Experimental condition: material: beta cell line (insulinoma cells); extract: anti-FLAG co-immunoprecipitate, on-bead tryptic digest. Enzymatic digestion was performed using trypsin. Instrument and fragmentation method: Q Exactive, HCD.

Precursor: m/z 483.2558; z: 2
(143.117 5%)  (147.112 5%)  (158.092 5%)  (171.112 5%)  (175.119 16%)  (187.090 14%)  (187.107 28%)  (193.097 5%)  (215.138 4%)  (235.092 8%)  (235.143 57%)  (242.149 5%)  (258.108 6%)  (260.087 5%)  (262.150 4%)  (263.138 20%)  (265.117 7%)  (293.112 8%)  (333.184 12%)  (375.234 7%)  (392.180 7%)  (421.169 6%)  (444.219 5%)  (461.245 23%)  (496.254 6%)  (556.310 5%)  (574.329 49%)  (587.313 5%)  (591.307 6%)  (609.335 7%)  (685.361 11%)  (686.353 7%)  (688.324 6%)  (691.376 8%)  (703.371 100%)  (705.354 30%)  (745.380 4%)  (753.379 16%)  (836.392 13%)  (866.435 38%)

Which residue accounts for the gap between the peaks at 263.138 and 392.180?
Spacing 129.042 -> glutamate (E), residue mass 129.043.

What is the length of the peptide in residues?
8 residues in total.

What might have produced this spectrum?
VYELQASR, probability 99%

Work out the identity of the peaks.
m/z 175.119: y1
m/z 262.150: y2
m/z 333.184: y3
m/z 461.245: y4
m/z 574.329: y5
m/z 703.371: y6
m/z 866.435: y7
m/z 263.138: b2
m/z 392.180: b3
m/z 158.092: y1-NH3
m/z 444.219: y4-NH3
m/z 685.361: y6-H2O
m/z 686.353: b6-H2O
m/z 235.143: a2
m/z 242.149: internal-LQ
m/z 265.117: internal-YE-CO
m/z 293.112: internal-YE
Probable second peptide in the scan: MMNTDLSR (2+), giving y3 375.234, y5 591.307, y6 705.354, y7 836.392